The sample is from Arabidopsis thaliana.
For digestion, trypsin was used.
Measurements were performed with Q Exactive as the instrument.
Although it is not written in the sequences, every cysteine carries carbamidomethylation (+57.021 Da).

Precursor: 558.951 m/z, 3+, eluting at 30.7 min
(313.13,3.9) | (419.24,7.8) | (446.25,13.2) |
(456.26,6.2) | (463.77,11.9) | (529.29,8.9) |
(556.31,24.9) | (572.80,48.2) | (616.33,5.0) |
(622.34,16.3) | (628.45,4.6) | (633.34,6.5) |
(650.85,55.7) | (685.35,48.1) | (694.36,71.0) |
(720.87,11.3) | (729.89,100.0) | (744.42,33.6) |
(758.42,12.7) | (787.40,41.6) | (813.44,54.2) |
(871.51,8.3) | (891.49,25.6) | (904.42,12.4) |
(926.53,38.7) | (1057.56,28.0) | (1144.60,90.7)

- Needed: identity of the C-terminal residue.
  Arginine, i.e. R.

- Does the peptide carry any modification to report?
  The answer is no.

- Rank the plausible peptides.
  TDASGVSMLKEHLMR (0.99)

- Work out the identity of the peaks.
  419.24 -> y(3), 463.77 -> y(7)++, 529.29 -> y(8)++, 556.31 -> y(4), 572.80 -> y(9)++, 622.34 -> y(10)++, 650.85 -> y(11)++, 685.35 -> y(5), 694.36 -> y(12)++, 720.87 -> y(13)-H2O++, 729.89 -> y(13)++, 787.40 -> y(14)++, 813.44 -> y(6), 926.53 -> y(7), 1057.56 -> y(8), 1144.60 -> y(9)